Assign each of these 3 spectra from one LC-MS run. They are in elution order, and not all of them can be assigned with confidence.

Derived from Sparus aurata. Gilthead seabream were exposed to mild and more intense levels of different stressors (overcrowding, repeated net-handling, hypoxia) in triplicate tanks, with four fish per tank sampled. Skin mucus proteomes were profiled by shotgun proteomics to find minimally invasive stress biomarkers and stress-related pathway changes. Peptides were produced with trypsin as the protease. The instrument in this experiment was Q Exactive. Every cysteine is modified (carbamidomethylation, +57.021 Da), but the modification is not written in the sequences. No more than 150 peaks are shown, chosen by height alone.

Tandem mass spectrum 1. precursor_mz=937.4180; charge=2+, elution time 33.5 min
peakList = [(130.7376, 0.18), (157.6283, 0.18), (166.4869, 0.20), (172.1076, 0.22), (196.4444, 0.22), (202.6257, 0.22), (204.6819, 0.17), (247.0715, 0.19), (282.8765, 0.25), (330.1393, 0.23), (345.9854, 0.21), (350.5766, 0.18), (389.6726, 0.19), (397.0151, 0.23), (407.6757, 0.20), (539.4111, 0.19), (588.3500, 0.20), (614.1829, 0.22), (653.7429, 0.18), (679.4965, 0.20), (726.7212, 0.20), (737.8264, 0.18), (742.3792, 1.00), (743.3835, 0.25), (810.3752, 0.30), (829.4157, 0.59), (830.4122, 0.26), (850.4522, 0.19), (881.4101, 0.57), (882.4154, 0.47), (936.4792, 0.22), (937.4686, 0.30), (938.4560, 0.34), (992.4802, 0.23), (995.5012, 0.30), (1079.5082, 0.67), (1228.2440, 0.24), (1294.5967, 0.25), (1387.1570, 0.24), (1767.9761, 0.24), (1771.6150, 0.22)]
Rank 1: GRDYSSQ[Deamidated]SYSPSGAGPTR (40%) or GRDYSSQSYSPSGAGPTR isolated at M+1 (15%)
Deamidation and a 13C precursor both add about 1 Da.
Peak labels under the best match: 742.38 -> y8 | 1079.51 -> y11 | 829.42 -> y9 | 830.41 -> y9 isotope | 743.38 -> y8 isotope | 992.48 -> y10

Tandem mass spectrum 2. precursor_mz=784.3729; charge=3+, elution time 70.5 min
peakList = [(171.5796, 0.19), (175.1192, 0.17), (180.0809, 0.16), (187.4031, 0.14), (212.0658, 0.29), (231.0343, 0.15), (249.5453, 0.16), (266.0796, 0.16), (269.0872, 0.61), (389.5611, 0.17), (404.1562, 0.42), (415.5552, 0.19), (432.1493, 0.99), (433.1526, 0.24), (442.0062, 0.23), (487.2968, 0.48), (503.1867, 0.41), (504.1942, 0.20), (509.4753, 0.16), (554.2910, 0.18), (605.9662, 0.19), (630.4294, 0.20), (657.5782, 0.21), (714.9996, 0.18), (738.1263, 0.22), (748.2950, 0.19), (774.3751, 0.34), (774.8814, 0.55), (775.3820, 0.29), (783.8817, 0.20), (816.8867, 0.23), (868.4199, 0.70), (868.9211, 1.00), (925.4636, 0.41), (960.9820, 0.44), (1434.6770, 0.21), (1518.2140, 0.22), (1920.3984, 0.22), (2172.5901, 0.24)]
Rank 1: N[Ammonia-loss]NGYAISTPTNEQYRGDGIAAR (20%) or NN[Ammonia-loss]GYAISTPTNEQYRGDGIAAR (20%)
These differ only in where the modification sits.
Peak labels under the best match: 868.92 -> y16^2+ isotope | 432.15 -> b4 | 868.42 -> y16^2+ | 269.09 -> b3 | 774.88 -> y14^2+ isotope | 487.30 -> y5 | 404.16 -> a4 | 503.19 -> b5 | 774.38 -> y14^2+ | 212.07 -> b2 | 775.38 -> y14^2+ 2nd isotope | 433.15 -> b4 isotope | 504.19 -> b5 isotope | 175.12 -> y1

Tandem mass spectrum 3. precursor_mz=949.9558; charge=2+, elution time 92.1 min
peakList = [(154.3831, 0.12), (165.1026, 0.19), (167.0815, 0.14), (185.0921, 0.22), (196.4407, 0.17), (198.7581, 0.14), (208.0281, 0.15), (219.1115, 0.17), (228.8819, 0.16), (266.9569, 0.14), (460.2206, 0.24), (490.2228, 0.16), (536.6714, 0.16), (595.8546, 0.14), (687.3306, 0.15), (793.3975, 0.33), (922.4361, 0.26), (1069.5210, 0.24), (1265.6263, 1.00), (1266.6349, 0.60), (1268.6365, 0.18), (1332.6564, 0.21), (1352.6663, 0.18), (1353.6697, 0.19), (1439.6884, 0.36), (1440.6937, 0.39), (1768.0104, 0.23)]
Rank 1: PSFQSSPVFEGVYNNAR (90%)
Modifications: none
Backbone bonds with an ion: 7 of 16
Source protein: Ataxin-2-like protein (LOC115571262, A0A671YLL6)
Peak labels: 1265.63 -> y11 | 1266.63 -> y11 isotope | 1440.69 -> y13 isotope | 1439.69 -> y13 | 793.40 -> y7 | 922.44 -> y8 | 1069.52 -> y9 | 460.22 -> b4 | 185.09 -> b2 | 1353.67 -> y12 isotope | 1352.67 -> y12 | 167.08 -> b2-H2O